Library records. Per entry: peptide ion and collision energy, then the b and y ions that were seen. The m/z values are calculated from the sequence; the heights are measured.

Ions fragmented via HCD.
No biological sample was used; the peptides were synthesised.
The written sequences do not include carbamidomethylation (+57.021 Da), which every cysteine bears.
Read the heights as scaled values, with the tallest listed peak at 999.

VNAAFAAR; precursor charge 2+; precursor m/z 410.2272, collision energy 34
175.119 -> 999 "y1"
214.119 -> 201 "b2"
246.156 -> 59 "y2"
285.156 -> 67 "b3"
317.193 -> 124 "y3"
464.262 -> 360 "y4"
535.299 -> 214 "y5"
606.336 -> 350 "y6"
720.379 -> 248 "y7"

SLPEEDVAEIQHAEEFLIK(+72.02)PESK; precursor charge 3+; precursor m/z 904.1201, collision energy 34
147.113 -> 117 "y1"
201.123 -> 116 "b2"
234.145 -> 258 "y2"
298.176 -> 33 "b3"
363.187 -> 17 "y3"
427.219 -> 60 "b4"
460.240 -> 999 "y4"
660.356 -> 375 "y5"
750.391 -> 80 "y12(2+)"
773.440 -> 110 "y6"
839.384 -> 23 "b15(2+)"
870.962 -> 32 "y14(2+)"
886.524 -> 93 "y7"
935.483 -> 36 "y15(2+)"
971.002 -> 115 "y16(2+)"
1020.536 -> 44 "y17(2+)"
1033.593 -> 51 "y8"
1078.050 -> 65 "y18(2+)"
1142.571 -> 157 "y19(2+)"
1162.635 -> 77 "y9"
1207.092 -> 80 "y20(2+)"
1255.619 -> 55 "y21(2+)"
1291.678 -> 122 "y10"
1362.715 -> 147 "y11"
1499.774 -> 100 "y12"
1627.833 -> 44 "y13"
1740.917 -> 21 "y14"

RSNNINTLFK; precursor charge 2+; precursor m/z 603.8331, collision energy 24
147.113 -> 333 "y1"
294.181 -> 666 "y2"
400.704 -> 333 "b7(2+)"
800.401 -> 333 "b7"
913.485 -> 999 "b8"
1060.553 -> 666 "b9"

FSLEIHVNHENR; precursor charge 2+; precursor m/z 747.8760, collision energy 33
175.119 -> 29 "y1"
235.108 -> 271 "b2"
348.192 -> 10 "b3"
477.234 -> 183 "b4"
574.284 -> 88 "y9(2+)"
590.318 -> 128 "b5"
630.826 -> 47 "y10(2+)"
768.375 -> 7 "y6"
1147.560 -> 999 "y9"
1260.644 -> 36 "y10"
1347.676 -> 19 "y11"

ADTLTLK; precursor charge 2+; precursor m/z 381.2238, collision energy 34
147.113 -> 999 "y1"
187.071 -> 479 "b2"
260.197 -> 698 "y2"
288.119 -> 97 "b3"
361.245 -> 942 "y3"
474.329 -> 295 "y4"
575.376 -> 519 "y5"
690.403 -> 295 "y6"

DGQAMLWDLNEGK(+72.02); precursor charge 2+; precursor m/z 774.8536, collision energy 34
173.056 -> 471 "b2"
301.114 -> 999 "b3"
372.151 -> 811 "b4"
405.198 -> 231 "y3"
503.192 -> 135 "b5"
519.241 -> 457 "y4"
632.325 -> 539 "y5"
747.352 -> 639 "y6"
933.431 -> 960 "y7"
1046.515 -> 588 "y8"
1177.556 -> 453 "y9"
1248.593 -> 217 "y10"

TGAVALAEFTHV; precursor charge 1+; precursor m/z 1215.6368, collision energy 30
230.114 -> 220 "b3"
255.145 -> 999 "y2"
329.182 -> 290 "b4"
356.193 -> 739 "y3"
400.219 -> 839 "b5"
503.261 -> 809 "y4"
513.303 -> 559 "b6"
584.340 -> 609 "b7"
632.304 -> 569 "y5"
703.341 -> 599 "y6"
713.383 -> 719 "b8"
816.425 -> 549 "y7"
860.451 -> 390 "b9"
887.462 -> 440 "y8"
961.499 -> 330 "b10"
1098.558 -> 500 "b11"

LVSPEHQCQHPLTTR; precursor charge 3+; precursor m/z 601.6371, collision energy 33
213.160 -> 428 "b2"
294.179 -> 173 "y5(2+)"
377.214 -> 226 "y3"
587.351 -> 999 "y5"
639.312 -> 638 "y10(2+)"
703.833 -> 147 "y11(2+)"
724.410 -> 206 "y6"
752.360 -> 669 "y12(2+)"
795.876 -> 791 "y13(2+)"
845.410 -> 179 "y14(2+)"
1012.499 -> 193 "y8"
1140.558 -> 230 "y9"

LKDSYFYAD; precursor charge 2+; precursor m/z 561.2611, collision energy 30
134.045 -> 709 "y1"
205.082 -> 999 "y2"
242.186 -> 120 "b2"
357.213 -> 120 "b3"
368.145 -> 150 "y3"
377.692 -> 30 "b6(2+)"
444.245 -> 110 "b4"
607.309 -> 130 "b5"
754.377 -> 699 "b6"
917.440 -> 579 "b7"
988.477 -> 130 "b8"
1008.431 -> 80 "y8"